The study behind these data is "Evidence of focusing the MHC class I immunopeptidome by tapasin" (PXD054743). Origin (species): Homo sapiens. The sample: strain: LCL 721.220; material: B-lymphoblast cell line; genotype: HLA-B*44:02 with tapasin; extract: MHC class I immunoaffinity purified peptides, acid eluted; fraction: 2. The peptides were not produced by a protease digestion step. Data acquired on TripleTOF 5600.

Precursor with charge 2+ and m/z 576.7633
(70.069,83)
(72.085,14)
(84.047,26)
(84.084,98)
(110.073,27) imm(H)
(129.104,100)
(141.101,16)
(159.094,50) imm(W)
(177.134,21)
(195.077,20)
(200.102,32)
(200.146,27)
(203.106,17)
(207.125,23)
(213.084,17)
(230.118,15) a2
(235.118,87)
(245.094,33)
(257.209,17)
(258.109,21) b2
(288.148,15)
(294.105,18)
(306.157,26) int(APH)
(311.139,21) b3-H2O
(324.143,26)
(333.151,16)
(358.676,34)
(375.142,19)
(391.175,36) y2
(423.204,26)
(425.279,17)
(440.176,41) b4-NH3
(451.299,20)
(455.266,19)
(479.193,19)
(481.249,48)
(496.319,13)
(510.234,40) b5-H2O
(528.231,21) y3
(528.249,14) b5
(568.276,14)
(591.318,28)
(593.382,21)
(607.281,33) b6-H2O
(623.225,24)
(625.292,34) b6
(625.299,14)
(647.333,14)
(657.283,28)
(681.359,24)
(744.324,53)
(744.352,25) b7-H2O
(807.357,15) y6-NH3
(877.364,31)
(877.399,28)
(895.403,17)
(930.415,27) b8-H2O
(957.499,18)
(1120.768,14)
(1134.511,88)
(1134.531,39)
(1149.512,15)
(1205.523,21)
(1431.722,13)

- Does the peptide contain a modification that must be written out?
  Nope.

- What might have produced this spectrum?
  {"QEAQAPHWW": "very likely, 95%"}